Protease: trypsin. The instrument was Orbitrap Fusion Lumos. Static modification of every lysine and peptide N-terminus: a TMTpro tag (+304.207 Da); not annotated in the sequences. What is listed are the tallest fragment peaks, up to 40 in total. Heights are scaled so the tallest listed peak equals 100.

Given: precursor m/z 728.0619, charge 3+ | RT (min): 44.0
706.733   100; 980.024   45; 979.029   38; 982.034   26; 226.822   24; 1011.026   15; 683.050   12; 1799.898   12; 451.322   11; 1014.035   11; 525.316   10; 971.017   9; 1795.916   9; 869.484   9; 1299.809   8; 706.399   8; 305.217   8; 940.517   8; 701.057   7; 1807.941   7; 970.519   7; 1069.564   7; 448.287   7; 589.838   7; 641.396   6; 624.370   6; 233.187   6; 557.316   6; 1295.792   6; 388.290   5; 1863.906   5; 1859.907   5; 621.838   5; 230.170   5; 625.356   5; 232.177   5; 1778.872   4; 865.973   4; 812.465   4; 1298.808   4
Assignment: M[Oxidation]NKDEAGGNW[Trp->Kynurenin]K
How sure: 40%
Ion assignments:
706.733   100 = precursor-CH4SO+++; 980.024   45 = ?; 979.029   38 = ?; 982.034   26 = ?; 226.822   24 = ?; 1011.026   15 = ?; 683.050   12 = ?; 1799.898   12 = ?; 451.322   11 = y(1); 1014.035   11 = ?; 525.316   10 = ?; 971.017   9 = ?; 1795.916   9 = ?; 869.484   9 = y(5); 1299.809   8 = ?; 706.399   8 = ?; 305.217   8 = whole tag; 940.517   8 = y(6); 701.057   7 = ?; 1807.941   7 = ?; 970.519   7 = ?; 1069.564   7 = y(7); 448.287   7 = ?; 589.838   7 = ?; 641.396   6 = y(2); 624.370   6 = y(2)-NH3; 233.187   6 = ?; 557.316   6 = b(4)++; 1295.792   6 = ?; 388.290   5 = ?; 1863.906   5 = ?; 1859.907   5 = ?; 621.838   5 = b(5)++; 230.170   5 = ?; 625.356   5 = ?; 232.177   5 = ?; 1778.872   4 = ?; 865.973   4 = y(10)++; 812.465   4 = y(4); 1298.808   4 = ?